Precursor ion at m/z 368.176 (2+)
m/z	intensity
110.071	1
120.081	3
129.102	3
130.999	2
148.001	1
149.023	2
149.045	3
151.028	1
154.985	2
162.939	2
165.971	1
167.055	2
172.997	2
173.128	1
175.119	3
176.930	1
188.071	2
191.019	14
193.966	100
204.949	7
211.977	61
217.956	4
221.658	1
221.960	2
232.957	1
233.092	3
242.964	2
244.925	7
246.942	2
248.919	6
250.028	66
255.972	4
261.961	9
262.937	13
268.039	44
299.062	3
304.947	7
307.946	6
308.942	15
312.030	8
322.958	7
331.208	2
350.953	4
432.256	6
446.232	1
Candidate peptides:
  ASMDGVR - 90%
Monoisotopic mass: 734.3381 Da
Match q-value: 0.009
Order not shown by the fragments: A1-M3, G5-V6
Fragment assignments: y1 at 175.119; y3 at 331.208; y4 at 446.232

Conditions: The proteins underwent trypsin digestion. Data were collected on Orbitrap Fusion. The software merged each recognised isotope cluster into one peak at charge 1.